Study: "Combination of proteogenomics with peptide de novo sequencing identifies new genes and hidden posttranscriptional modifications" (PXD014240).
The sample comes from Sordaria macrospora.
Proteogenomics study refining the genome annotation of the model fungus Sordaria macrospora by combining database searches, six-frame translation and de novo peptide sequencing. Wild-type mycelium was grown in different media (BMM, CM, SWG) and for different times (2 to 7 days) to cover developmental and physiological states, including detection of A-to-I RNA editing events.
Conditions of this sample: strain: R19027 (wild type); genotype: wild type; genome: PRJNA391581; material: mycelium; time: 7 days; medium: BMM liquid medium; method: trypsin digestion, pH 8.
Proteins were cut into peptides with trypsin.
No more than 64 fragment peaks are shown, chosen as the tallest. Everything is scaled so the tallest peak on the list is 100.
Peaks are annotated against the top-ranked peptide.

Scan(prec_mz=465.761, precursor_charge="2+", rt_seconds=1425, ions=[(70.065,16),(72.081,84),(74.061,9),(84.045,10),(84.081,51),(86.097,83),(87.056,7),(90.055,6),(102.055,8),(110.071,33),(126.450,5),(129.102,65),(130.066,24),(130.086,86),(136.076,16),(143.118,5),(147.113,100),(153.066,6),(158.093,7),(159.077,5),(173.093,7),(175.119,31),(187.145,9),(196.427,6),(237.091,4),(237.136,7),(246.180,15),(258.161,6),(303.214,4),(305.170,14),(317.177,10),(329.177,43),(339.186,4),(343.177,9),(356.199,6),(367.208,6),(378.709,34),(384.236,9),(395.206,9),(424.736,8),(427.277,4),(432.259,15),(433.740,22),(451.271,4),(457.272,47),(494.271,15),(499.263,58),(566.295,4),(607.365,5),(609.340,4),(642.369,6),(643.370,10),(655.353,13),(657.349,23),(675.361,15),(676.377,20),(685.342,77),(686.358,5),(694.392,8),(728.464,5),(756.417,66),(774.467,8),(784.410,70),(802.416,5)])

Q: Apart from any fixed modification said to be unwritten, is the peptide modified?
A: No reportable modification.

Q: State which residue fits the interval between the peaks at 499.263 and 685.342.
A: The two peaks differ by 186.079; this matches tryptophan (W), residue mass 186.079.

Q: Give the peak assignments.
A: 147.113 -> y1 +K, 246.180 -> y2 +V, 432.259 -> y3 +W, 384.236 -> b4, 499.263 -> b5 +D, 685.342 -> b6 +W, 343.177 -> b6(2+), 784.410 -> b7 +V, 129.102 -> y1-H2O, 130.086 -> y1-NH3, 686.358 -> y5-NH3, 367.208 -> b4-NH3, 87.056 -> a2, 657.349 -> a6, 756.417 -> a7, 72.081 -> Imm-V, 84.081 -> Imm-K-NH3, 86.097 -> Imm-L/I

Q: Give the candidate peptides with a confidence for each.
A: GGLRDWVK (0.90)

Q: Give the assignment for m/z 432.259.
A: The signal at m/z 432.259 is annotated y3: the last 3 residues (WVK), charge 1+.

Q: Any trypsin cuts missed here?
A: Missed after R4; count 1.

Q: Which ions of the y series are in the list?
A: y1, y2 and y3.